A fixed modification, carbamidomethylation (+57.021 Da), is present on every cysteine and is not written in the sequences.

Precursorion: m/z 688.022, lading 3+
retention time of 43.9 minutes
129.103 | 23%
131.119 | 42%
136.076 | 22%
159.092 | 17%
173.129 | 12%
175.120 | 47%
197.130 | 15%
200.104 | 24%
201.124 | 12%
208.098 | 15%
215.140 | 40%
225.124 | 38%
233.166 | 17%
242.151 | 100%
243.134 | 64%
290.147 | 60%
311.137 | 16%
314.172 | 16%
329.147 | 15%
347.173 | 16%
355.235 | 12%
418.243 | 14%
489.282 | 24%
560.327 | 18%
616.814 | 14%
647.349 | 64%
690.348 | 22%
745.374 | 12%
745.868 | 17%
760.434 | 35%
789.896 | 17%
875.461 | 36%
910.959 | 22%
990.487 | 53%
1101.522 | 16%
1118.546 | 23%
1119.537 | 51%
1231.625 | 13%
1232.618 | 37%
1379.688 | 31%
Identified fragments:
b2 242.15
y6 647.35
internal-LE 243.13
y2 290.15
y9 990.49
y10 1119.54
y1 175.12
internal-LE-CO 215.14
b2-NH3 225.12
y11 1232.62
y8 875.46
y7 760.43
y12 1379.69
internal-AQ 200.10
y4 489.28
y12²⁺ 690.35
y16²⁺ 910.96
y13-NH3²⁺ 745.87
y14²⁺ 789.90
internal-AQF 347.17
internal-LEA 314.17
internal-EAQ-H2O 311.14
y10-H2O 1101.52
internal-EAQ 329.15
y3 418.24
y11²⁺ 616.81
internal-IS-CO 173.13
internal-IS 201.12
b3 355.24
y13-H2O²⁺ 745.37
Potential peptides:
* LQLEAQFLQ(+0.98)DDISAAKDR, 95%
PTMs: deamidation on Q9; Calculated mass: 2061.0378 Da; Explained intensity: 82%; Residues whose order the peaks leave open: L1-Q2, A5-Q6, S13-A14

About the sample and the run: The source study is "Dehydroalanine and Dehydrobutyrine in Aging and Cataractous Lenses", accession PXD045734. The sample was taken from Homo sapiens. Sample details: material: lens fiber cells; extract: urea-insoluble fraction; lens region: outer nucleus. The digest was prepared with trypsin. Instrument and fragmentation method: Q Exactive, HCD.